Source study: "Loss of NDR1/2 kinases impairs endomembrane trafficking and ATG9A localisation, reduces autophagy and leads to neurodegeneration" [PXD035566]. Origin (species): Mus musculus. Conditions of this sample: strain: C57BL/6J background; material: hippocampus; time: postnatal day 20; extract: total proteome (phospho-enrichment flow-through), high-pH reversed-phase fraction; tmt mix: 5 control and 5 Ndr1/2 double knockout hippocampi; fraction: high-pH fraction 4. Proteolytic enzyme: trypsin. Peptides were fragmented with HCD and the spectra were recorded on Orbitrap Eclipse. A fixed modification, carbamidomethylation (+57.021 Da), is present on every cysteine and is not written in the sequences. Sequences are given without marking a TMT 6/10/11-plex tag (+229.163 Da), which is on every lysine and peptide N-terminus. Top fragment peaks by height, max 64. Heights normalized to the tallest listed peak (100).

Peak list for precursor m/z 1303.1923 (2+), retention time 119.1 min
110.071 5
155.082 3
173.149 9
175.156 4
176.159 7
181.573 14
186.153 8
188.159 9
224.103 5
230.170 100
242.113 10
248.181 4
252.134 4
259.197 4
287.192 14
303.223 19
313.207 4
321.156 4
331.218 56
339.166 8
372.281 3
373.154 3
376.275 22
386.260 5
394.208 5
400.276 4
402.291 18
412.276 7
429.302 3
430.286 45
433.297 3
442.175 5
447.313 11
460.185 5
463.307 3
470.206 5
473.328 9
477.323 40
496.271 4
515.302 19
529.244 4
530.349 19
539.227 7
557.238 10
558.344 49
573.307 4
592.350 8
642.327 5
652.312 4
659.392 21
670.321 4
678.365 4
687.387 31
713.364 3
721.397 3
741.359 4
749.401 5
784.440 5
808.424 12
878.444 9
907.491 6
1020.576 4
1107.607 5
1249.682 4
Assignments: y1 = 376.28, y2 = 477.32, y3 = 592.35, y4 = 721.40, y5 = 808.42, y6 = 907.49, y7 = 1020.58, y8 = 1107.61, y10 = 1249.68, b1 = 331.22, b2 = 430.29, b3 = 558.34, b4 = 687.39, b5 = 784.44, b2-H2O = 412.28, a1 = 303.22, a2 = 402.29, a3 = 530.35, a4 = 659.39, int. PG = 155.08, int. PGS-H2O = 224.10, int. PGS = 242.11, int. PPG = 252.13, int. PPGS = 339.17, int. PGSM = 373.15, int. PGSMS = 460.19, int. PPGSM = 470.21, int. PPGSMS = 557.24, tag ion = 230.17
Call: TVQEPPGSMSIAASLVSEDTK
Reliability: very strong
Modifications: only the fixed ones; Molecular formula: C106[13C]8H191N25[15N]2O39S; Error: -0.8 ppm; Bonds covered: 14 of 20; From protein: RAB11-binding protein RELCH (Relch, Q148V7); Taxon: Mus musculus